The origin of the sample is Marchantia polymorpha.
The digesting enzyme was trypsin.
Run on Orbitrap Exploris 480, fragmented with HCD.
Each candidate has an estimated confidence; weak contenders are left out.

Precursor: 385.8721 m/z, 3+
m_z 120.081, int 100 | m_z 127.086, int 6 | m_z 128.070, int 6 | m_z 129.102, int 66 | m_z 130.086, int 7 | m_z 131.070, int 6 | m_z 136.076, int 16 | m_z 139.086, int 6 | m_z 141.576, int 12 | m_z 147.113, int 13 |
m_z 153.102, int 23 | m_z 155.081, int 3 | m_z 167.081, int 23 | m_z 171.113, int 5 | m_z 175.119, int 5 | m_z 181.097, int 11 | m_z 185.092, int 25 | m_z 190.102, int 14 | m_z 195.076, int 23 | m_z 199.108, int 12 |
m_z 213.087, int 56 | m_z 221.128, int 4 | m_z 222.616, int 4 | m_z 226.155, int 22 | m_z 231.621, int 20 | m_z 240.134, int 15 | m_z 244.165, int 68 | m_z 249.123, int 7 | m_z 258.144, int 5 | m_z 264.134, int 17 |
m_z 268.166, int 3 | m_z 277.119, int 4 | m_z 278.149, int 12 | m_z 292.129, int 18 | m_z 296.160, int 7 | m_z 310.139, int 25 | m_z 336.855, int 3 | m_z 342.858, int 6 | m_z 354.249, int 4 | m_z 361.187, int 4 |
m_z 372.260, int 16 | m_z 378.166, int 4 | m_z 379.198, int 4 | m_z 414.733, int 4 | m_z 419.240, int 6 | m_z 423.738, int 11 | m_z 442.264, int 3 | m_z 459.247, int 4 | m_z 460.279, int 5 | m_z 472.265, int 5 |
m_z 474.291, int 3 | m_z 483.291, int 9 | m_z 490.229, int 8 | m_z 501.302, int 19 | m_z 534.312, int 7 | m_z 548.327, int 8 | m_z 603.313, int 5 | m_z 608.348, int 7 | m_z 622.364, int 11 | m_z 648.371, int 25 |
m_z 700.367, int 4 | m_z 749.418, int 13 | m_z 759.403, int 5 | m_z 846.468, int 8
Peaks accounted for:
y1: 147.11
y2: 244.17
y3: 372.26
y4: 501.30
y5: 648.37
y6: 749.42
y7: 846.47
y7++: 423.74
y8++: 472.27
b2: 213.09
b3: 310.14
y1-H2O: 129.10
y1-NH3: 130.09
y2-H2O: 226.16
y3-H2O: 354.25
y4-H2O: 483.29
y7-H2O++: 414.73
b2-H2O: 195.08
b3-H2O: 292.13
b5-H2O: 490.23
a1: 128.07
a2: 185.09
internal GP-CO: 127.09
internal GP: 155.08
internal PT-CO: 171.11
internal PT-H2O: 181.10
internal PT: 199.11
internal TF-CO: 221.13
internal EK-H2O: 240.13
internal TF: 249.12
internal EK: 258.14
internal FE: 277.12
internal PPT-H2O: 278.15
internal PPT: 296.16
internal TFE: 378.17
internal PTFEK: 603.31
internal PPTFEK: 700.37
immonium F: 120.08
Plausible peptides:
* (+26.02)-EGPPTFEKPK, 0.60